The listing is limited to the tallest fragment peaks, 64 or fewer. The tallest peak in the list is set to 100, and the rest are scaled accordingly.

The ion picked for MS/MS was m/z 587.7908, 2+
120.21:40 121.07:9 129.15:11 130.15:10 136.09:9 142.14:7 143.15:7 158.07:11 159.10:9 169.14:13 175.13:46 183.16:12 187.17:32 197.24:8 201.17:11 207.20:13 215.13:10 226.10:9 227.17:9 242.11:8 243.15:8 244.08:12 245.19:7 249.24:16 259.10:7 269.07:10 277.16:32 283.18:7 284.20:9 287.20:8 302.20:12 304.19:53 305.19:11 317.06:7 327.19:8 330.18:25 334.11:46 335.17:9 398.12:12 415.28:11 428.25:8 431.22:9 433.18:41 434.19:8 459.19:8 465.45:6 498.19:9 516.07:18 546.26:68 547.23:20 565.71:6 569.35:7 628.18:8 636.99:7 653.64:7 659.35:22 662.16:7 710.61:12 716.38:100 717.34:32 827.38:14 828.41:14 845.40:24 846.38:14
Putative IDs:
  [Ammonia-loss]-QAFEGLLEER [near certain]
Calculated mass: 1173.5666 Da
Precursor mass error: +0.4 ppm
Protein match: Mitoguardin 2 (Miga2, Q8BK03)
Location: 358-367
Species: Mus musculus
Stretches of unproven order: Q1-A2
Peak identities: 120.21 [Imm-F]; 158.07 [y1-NH3]; 175.13 [y1]; 183.16 [b2]; 302.20 [a3]; 304.19 [y2]; 330.18 [b3 or y5++]; 431.22 [a4]; 433.18 [y3]; 434.19 [y3 isotope]; 459.19 [b4]; 498.19 [b5-H2O]; 516.07 [b5]; 546.26 [y4]; 547.23 [y4 isotope]; 659.35 [y5]; 716.38 [y6]; 717.34 [y6 isotope]; 827.38 [y7-H2O]; 845.40 [y7]; 846.38 [y7 isotope]

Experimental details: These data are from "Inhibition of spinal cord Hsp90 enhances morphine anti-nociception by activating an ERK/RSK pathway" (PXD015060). Derived from Mus musculus. Experimental condition: material: spinal cord lysate; extract: SDS-PAGE gel slice, in-gel trypsin digest. Acquisition instrument: Orbitrap Fusion Lumos. MS2 resolution: low (0.5 m/z tolerance).